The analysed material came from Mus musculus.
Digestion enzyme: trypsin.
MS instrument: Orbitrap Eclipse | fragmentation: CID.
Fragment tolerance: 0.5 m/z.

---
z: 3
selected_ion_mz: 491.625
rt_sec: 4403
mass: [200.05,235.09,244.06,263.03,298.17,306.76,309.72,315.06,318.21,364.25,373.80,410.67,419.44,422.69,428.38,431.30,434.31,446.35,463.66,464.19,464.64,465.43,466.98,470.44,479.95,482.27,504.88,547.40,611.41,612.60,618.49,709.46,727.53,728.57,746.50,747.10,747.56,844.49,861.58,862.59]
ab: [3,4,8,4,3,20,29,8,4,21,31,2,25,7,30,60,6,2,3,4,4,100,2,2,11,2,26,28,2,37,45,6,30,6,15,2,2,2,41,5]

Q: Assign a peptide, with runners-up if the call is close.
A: [+304.2071]-EIAQEFK[+304.2071]
Estimated confidence: fairly high, 95%

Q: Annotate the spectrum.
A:
mz,ion
309.72,b3^2
364.25,y3^2
373.80,b4^2
419.44,y4-H2O^2
428.38,y4^2
434.31,b1
547.40,b2
618.49,b3
709.46,y3-H2O
727.53,y3
746.50,b4

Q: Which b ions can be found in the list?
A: b1, b2, b3 and b4.

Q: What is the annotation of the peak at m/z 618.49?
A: At m/z 618.49: b3, corresponding to the first 3 residues (EIA), charge 1+.

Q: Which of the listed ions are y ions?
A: y3 and y4.